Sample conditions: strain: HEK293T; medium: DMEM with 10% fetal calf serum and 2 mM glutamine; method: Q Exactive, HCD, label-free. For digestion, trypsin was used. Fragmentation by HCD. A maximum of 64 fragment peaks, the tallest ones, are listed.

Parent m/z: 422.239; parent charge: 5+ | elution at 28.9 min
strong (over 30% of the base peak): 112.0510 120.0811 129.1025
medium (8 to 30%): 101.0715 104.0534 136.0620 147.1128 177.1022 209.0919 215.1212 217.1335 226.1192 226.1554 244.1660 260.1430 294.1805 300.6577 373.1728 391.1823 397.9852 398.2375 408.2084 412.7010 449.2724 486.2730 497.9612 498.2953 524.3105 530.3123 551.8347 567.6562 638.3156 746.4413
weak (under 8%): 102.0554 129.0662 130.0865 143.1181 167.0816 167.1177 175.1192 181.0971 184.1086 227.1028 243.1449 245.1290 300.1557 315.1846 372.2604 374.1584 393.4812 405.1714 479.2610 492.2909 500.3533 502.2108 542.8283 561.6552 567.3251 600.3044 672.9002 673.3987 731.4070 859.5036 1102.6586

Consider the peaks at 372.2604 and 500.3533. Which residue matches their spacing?
The peaks are 128.0929 apart, matching lysine (K) with residue mass 128.0950.

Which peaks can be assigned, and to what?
[(129.10, "y1-H2O"), (120.08, "F immonium"), (551.83, "y10++"), (530.31, "y14+++"), (104.05, "M immonium"), (244.17, "y2"), (101.07, "Q immonium"), (391.18, "b3"), (498.30, "y13+++ isotope"), (497.96, "y13+++"), (226.16, "y2-H2O"), (260.14, "b2"), (147.11, "y1"), (373.17, "b3-H2O"), (746.44, "y13++"), (500.35, "y4"), (1102.66, "y10"), (502.21, "b4-NH3"), (372.26, "y3"), (542.83, "y10-H2O++"), (673.40, "y12++ isotope"), (374.16, "b3-NH3"), (130.09, "y1-NH3"), (672.90, "y12++")]

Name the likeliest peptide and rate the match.
KMMQPFNKPSGTFIKKPK
Confidence: 99%

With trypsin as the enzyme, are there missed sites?
Total missed: 2 (after K1 and K15).

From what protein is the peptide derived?
DBIRD complex subunit ZNF326 (ZNF326, Q5BKZ1), residues 240 to 257.